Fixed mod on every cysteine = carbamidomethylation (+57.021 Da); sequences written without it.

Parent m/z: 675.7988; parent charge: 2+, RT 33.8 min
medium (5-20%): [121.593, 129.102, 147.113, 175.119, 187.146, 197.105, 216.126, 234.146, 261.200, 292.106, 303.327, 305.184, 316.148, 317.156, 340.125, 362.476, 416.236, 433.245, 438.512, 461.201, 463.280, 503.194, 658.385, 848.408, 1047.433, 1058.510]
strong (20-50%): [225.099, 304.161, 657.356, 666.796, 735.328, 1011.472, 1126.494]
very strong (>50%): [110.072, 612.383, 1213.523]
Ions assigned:
* 110.072 = H immonium
* 175.119 = y1
* 197.105 = a2
* 225.099 = b2
* 304.161 = y2
* 340.125 = b3
* 503.194 = b4
* 666.796 = precursor-18^2
* 735.328 = y6
* 848.408 = y7
* 1011.472 = y8
* 1047.433 = b9
* 1126.494 = y9
* 1213.523 = y10
Best hit: HSDYITSQDER
Probability correct: 99%
Molecular formula: C55H83N17O23
Calculated monoisotopic mass: 1349.5848 Da
Error: -1.3 ppm
Residues the ladder does not order: T6-D9

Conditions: Enzymatic digestion was performed using trypsin. Dissociation method: HCD.